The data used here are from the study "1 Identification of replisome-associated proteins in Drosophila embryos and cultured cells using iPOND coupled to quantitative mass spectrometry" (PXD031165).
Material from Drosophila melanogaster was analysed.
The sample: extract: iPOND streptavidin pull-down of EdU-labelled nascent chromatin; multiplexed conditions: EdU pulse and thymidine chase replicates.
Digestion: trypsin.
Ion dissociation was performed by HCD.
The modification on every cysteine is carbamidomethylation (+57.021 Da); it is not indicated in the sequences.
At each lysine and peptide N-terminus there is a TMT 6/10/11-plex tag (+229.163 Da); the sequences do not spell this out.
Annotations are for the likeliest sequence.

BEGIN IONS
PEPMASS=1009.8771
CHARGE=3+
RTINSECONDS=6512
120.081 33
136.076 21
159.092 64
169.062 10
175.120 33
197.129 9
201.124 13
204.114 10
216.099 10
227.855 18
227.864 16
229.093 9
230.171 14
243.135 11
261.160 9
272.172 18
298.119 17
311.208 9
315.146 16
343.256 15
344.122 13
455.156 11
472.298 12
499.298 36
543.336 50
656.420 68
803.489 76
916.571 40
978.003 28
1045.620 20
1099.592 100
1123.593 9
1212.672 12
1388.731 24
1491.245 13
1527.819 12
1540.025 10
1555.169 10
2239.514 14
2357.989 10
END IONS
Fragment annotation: {"y1": 175.120, "y2": 272.172, "y4": 499.298, "y10": 1099.592, "y11": 1212.672, "b1": 343.256, "b2": 472.298, "b3": 543.336, "b4": 656.420, "b5": 803.489, "b6": 916.571, "b7": 1045.620, "b10": 1388.731, "int(NN)": 229.093, "int(LE)": 243.135, "int(IF)": 261.160, "int(WQ)": 315.146, "int(NND)": 344.122, "immonium F": 120.081, "immonium W": 159.092, "tag ion": 230.171}
Candidates:
- LEAIFLENNDIWQLPAGLFDNLPR, high, 99%
Chemical formula: C138[13C]4H216N33[15N]O39
Precursor error: +0.9 ppm
Backbone bonds with an ion: 13 of 23
Stretches of unproven order: N8-D10, I11-Q13, P15-D20, N21-L22